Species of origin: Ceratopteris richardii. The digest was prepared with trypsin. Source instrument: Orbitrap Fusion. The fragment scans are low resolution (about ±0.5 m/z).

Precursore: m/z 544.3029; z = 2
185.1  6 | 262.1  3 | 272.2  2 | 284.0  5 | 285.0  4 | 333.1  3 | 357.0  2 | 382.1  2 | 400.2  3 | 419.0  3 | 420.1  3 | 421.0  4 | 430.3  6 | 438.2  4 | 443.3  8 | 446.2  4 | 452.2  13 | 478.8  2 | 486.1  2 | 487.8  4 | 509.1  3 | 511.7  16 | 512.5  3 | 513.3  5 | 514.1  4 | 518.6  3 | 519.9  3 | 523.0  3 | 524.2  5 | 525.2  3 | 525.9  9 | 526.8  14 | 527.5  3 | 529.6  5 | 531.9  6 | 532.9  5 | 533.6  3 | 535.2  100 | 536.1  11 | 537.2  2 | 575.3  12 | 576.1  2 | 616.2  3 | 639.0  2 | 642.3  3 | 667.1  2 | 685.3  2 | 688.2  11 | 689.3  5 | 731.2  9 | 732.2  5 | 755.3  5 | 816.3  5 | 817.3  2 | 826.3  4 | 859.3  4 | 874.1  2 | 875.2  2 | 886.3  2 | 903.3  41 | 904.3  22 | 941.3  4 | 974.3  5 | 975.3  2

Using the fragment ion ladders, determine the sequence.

The precursor sits at m/z 544.3029 with charge 2+, so the neutral mass is 1086.591 Da.

We read the y series from the C-terminus, starting from water plus a proton (19.018):
y2 262.1: +243.1 = perhaps D + K/Q, or E + N, or G + W, or R + S (order unknown)
y3 333.1: +71.0 = A
y4 446.2: +113.1 = L/I
y5 575.3: +129.1 = E
y6 688.2: +112.9 = L/I
y7 816.3: +128.1 = K/Q
y8 903.3: +87.0 = S
What remains between the final y ion and the whole peptide (MH+)? 184.3 = perhaps A + L/I, or P + S (order unknown)

b series from the N-terminal end, starting value H+ (1.007):
b2 185.1: +184.1 = perhaps A + L/I, or P + S (order unknown)
b4 400.2: +215.1 = perhaps K/Q + S, or N + T (order unknown)
b5 513.3: +113.1 = L/I
b6 642.3: +129.0 = E
b7 755.3: +113.0 = L/I
b8 826.3: +71.0 = A
b9 941.3: +115.0 = D
Delta (MH+ - H2O - last b): 128.3 = K/Q

So far the sequence reads {184.1}S(K/Q)LELAD(K/Q), with masses in place of the unread parts. L stands for leucine or isoleucine, which have the same mass.

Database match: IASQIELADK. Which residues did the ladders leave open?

184.1: IA, 184.121 by calculation
Whole peptide: calculated 1086.592 Da, measured 1086.591.

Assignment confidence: secure, 99%
Marked peaks: [(185.1, "b2"), (262.1, "y2"), (333.1, "y3"), (382.1, "b4-H2O"), (400.2, "b4"), (446.2, "y4"), (452.2, "y8^2"), (513.3, "b5"), (535.2, "parent-H2O^2"), (575.3, "y5"), (576.1, "y5 isotope"), (642.3, "b6"), (688.2, "y6"), (689.3, "y6 isotope"), (755.3, "b7"), (816.3, "y7"), (817.3, "y7 isotope"), (826.3, "b8"), (886.3, "y8-NH3"), (903.3, "y8"), (904.3, "y8 isotope"), (941.3, "b9")]